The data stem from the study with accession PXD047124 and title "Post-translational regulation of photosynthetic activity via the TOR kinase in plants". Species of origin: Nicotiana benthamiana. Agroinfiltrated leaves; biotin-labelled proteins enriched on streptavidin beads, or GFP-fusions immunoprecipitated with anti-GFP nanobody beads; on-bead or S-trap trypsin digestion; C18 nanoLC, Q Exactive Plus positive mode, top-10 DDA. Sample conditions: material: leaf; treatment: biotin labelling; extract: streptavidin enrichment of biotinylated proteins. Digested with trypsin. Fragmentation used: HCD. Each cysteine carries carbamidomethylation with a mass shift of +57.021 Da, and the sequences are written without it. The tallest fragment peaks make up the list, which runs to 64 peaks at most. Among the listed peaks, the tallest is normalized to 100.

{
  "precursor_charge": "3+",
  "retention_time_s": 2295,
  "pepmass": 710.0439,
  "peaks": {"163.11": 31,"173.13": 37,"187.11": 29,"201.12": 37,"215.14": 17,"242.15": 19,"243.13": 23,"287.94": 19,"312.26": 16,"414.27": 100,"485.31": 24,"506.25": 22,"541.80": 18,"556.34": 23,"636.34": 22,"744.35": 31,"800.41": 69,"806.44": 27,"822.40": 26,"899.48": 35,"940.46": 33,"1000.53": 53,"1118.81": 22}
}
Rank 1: VDTNSNLLATVTVDEAAPGLK
How sure: highly likely, 90%
Elemental formula: C91H154N24O34; Calculated mass: 2127.1059 Da; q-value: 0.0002; Residues whose order the peaks leave open: V1-S5, N6-L7, A9-V11, D14-E15, P18-K21
Identified fragments:
y4+	414.27
y8+	800.41
y10+	1000.53
int(TV-CO)	173.13
int(TV)	201.12
y9+	899.48
b7+	744.35
a2+	187.11
y16++	806.44
y5+	485.31
y6+	556.34
y13++	636.34